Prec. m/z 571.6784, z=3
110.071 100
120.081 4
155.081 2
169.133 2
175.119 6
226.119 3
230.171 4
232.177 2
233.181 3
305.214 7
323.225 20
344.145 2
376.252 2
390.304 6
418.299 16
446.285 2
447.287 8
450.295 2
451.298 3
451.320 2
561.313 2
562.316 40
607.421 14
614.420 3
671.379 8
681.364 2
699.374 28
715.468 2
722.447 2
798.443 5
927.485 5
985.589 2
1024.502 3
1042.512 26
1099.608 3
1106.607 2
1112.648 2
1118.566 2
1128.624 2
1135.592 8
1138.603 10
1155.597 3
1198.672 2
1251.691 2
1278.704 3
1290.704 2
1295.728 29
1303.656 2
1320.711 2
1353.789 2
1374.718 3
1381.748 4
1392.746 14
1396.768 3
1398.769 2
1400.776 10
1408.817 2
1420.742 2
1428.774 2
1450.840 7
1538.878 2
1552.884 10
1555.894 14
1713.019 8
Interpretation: (tmtpro)-LPVTFEDK(tmtpro)R
Probability: 0.99
Mods: a TMTpro tag on the N-terminus and a TMTpro tag on K8
Calculated mass: 1712.0118 Da
Mass error: +0.9 ppm
Bond coverage: 7 of 8
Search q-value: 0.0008
Stretches of unproven order: F5-E6
Fragment assignments: {"Imm-F": 120.08, "y1": 175.12, "cleaved tag": 305.21, "a1": 390.30, "b1": 418.30, "y2": 607.42, "b3": 614.42, "b4": 715.47, "y3": 722.45, "y6": 1099.61, "b7": 1106.61, "y7": 1198.67, "y8-NH3": 1278.70, "y8": 1295.73, "precursor": 1713.02}

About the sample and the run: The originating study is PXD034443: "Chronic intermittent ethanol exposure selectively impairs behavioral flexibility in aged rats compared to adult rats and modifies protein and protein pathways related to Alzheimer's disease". Origin (species): Rattus norvegicus. The sample: material: hippocampus; time: aged (70 weeks old at start); tmt mix: ethanol gavage and water gavage rats; fraction: 12. Protease for the digest: trypsin. The instrument in this experiment was Q Exactive HF.